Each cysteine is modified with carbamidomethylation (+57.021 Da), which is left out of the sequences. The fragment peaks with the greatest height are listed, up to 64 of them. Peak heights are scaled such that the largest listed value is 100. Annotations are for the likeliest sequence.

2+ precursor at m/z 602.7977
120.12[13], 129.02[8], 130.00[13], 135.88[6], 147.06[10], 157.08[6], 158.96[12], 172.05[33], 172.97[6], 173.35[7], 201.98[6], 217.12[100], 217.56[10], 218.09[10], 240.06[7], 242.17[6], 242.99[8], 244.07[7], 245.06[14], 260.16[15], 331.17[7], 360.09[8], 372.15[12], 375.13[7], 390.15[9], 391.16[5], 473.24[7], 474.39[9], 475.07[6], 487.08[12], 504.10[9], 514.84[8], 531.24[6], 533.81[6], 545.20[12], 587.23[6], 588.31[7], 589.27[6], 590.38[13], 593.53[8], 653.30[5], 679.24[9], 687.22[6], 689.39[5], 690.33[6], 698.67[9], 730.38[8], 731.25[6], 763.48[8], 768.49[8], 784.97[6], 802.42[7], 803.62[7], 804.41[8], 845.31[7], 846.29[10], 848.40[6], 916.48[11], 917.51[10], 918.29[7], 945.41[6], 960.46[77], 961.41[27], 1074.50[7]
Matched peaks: 147.06 (y1); 260.16 (y2); 375.13 (y3); 474.39 (y4); 545.20 (y5); 730.38 (y7); 845.31 (y8); 960.46 (y9); 245.06 (b2); 360.09 (b3); 475.07 (b4); 731.25 (b7); 945.41 (b9); 129.02 (y1-18); 130.00 (y1-17); 242.17 (y2-18); 217.12 (a2); 802.42 (a8); 961.41 (y9 M+1)
Proposed peptide: MIDDGQAVDIK
Estimated confidence: 0.99
PTMs: none
Elemental formula: C50H85N13O19S
Theoretical neutral mass: 1203.5805 Da
Cleavages seen: 8 of 10
Residues whose order the peaks leave open: M1-I2, G5-Q6

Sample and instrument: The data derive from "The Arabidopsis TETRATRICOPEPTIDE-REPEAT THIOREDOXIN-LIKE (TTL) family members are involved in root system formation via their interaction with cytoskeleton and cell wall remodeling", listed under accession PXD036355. Species sampled: Arabidopsis thaliana. Sample conditions: material: seedlings (2-week-old); extract: anti-GFP immunoprecipitate. Digestion was done with trypsin. Source instrument: Orbitrap Fusion. Expect fragment mass errors of up to 0.5 m/z.